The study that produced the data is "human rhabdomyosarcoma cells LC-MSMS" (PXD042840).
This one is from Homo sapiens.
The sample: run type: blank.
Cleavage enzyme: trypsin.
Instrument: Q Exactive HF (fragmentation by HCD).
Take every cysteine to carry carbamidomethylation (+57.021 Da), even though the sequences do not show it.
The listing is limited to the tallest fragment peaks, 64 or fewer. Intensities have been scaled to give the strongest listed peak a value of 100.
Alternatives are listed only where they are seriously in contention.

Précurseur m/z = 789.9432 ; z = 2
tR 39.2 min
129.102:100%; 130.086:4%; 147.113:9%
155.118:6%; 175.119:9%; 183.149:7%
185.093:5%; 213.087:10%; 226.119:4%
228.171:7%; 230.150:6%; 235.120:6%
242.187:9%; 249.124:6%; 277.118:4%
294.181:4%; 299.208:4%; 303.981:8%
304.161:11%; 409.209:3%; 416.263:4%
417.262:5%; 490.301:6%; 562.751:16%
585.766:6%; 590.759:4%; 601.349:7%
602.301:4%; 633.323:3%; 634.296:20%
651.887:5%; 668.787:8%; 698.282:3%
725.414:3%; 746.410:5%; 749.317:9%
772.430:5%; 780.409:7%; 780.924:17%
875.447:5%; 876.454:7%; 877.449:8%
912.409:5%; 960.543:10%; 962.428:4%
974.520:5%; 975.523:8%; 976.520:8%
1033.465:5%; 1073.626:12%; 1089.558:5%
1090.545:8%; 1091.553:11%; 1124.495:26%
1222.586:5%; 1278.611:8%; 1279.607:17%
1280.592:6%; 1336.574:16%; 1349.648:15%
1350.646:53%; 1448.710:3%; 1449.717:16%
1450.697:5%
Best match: EFTKLEEVLTNKK, fairly high, 90%
Calculated monoisotopic mass: 1577.8665 Da | Mass error: +3.4 ppm | Matched intensity: 29% | From protein: Glutathione S-transferase omega-1 (GSTO1, P78417) | Residues: 149-161 | Precursor neutral mass: 1577.872 Da
Interpreted peaks: 129.102 y1-18, 130.086 y1-17, 147.113 y1, 249.124 a2, 277.118 b2, 490.301 y4, 601.349 y10^2, 651.887 y11^2, 725.414 y12^2, 780.924 precursor-18^2, 960.543 y8, 1073.626 y9
Probable second peptide in the scan: KVAGMDVELTVEER [z=2] - 175.119 y1, 228.171 b2, 299.208 b3, 304.161 y2, 602.301 b6, 633.323 y5, 746.410 y6, 875.447 y7, 974.520 y8